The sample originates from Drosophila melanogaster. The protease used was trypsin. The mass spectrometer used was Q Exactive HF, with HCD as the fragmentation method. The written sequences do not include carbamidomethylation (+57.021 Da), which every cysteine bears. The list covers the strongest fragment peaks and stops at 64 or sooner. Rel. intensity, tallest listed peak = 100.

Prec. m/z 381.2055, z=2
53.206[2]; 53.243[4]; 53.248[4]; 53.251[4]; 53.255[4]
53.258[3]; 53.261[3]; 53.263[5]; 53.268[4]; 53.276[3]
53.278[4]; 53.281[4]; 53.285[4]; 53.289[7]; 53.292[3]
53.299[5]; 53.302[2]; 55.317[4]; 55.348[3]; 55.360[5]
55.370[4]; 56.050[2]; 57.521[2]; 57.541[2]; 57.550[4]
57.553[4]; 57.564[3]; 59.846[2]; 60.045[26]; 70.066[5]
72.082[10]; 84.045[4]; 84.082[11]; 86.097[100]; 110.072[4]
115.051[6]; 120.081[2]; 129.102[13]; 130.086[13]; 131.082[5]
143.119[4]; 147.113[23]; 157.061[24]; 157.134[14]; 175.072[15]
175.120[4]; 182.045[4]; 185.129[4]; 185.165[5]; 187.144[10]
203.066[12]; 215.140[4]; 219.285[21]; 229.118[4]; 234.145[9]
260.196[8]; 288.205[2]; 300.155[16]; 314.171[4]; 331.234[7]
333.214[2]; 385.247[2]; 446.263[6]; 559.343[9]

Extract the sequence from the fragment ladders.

For the precursor at m/z 381.2055 in charge state 2+, the neutral mass is 760.396 Da.

y series, read from the C-terminus, beginning at water plus a proton (19.018):
y1 147.113: +128.095 = K
y2 260.196: +113.083 = L/I
y3 331.234: +71.038 = A
y4 446.263: +115.029 = D
y5 559.343: +113.080 = L/I
How far from the last y ion to MH+? 202.06 = tentatively A + M, or D + S, order unknown

Putting the steps together: <gap 202.06>LDALK. This is not a full sequence. L is written for L/I.

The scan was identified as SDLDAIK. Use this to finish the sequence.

202.06 Da is SD, whose residues add up to 202.059.
The whole peptide comes to 760.397 Da, against 760.396 measured.

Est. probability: 99%
Peak identities: 60.045 [a_1], 84.082 [imm. K-NH3], 86.097 [imm. L/I], 129.102 [y_1-H2O], 130.086 [y_1-NH3], 147.113 [y_1], 157.134 [internal AI-CO], 175.072 [a_2], 185.129 [internal AI], 203.066 [b_2], 229.118 [internal DL], 260.196 [y_2], 300.155 [internal LDA], 331.234 [y_3], 446.263 [y_4], 559.343 [y_5]